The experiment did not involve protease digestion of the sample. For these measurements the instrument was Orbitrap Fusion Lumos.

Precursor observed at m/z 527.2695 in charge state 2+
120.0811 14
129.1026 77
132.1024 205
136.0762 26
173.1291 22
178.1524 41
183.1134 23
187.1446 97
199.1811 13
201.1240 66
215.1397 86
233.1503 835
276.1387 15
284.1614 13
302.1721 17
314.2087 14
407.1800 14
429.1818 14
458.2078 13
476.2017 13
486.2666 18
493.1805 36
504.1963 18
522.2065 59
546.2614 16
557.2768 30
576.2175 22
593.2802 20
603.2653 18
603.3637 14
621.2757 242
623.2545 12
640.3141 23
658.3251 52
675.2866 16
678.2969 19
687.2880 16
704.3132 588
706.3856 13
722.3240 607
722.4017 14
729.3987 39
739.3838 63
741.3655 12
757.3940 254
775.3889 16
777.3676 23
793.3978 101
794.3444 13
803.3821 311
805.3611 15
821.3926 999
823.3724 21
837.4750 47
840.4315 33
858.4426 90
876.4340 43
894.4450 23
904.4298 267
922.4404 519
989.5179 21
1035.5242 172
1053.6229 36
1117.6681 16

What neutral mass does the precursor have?
1052.524 Da, obtained as 2 × (m/z − 1.00728).

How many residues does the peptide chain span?
Number of residues: 9.

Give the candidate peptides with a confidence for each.
- KM(ox)MDVTVTI, probability 90%
- KMM(ox)DVTVTI, probability 10%
These differ only in where the modification sits.

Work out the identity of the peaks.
{"y1": 132.1024, "internal VT-CO": 173.1291, "internal VT-H2O": 183.1134, "internal VT": 201.1240, "y2-H2O": 215.1397, "y2": 233.1503, "b2": 276.1387, "internal TVT-H2O": 284.1614, "internal TVT": 302.1721, "y3-H2O": 314.2087, "b3": 407.1800, "b4-CH4SO": 458.2078, "internal M(ox)MDV": 493.1805, "b4-H2O": 504.1963, "b4": 522.2065, "b5-CH4SO": 557.2768, "a5": 593.2802, "b5-H2O": 603.2653, "b5": 621.2757, "b6-CH4SO": 658.3251, "b6-H2O": 704.3132, "b6": 722.3240, "b7-CH4SO": 757.3940, "a7": 793.3978, "b7-H2O": 803.3821, "b7": 821.3926, "b8-CH4SO": 858.4426, "a8": 894.4450, "b8-H2O": 904.4298, "b8": 922.4404}